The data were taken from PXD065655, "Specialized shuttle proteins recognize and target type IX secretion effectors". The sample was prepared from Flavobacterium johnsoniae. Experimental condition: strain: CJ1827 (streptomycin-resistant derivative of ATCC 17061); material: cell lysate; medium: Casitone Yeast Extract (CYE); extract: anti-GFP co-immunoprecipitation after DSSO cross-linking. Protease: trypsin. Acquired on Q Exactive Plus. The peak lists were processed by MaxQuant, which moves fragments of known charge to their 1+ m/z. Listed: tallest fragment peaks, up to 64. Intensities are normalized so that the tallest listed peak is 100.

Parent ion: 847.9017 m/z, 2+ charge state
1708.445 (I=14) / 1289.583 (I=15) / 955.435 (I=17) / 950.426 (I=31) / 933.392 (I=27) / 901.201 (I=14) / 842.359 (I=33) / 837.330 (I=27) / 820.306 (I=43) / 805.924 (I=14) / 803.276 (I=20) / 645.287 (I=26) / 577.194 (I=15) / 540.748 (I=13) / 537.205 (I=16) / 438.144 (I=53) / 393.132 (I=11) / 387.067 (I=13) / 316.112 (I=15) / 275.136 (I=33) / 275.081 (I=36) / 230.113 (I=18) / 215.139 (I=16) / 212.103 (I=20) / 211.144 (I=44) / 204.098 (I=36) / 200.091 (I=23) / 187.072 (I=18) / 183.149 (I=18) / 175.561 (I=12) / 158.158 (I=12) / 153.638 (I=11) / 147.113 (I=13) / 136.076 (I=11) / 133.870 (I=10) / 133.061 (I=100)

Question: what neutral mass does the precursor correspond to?
That works out to 1693.789 Da: (m/z − 1.00728) × 2.

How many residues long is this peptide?
Length: 14 residues.

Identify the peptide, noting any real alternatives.
1) C[+57.0215]NYVNWIQQTIAAN: very high, 99%

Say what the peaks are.
y1+ (133.061), b3+ (438.144), b6-NH3+ (820.306), y2+ (204.098), b2+ (275.081), y3+ (275.136), b7+ (950.426), b7-NH3+ (933.392), b6+ (837.330), internal QT-H2O (212.103), internal QT (230.113), y2-NH3+ (187.072), internal TI (215.139), b10-H2O+ (1289.583), Y immonium (136.076)

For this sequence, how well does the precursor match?
Theoretical m/z = 847.9014, thus error = +0.4 ppm.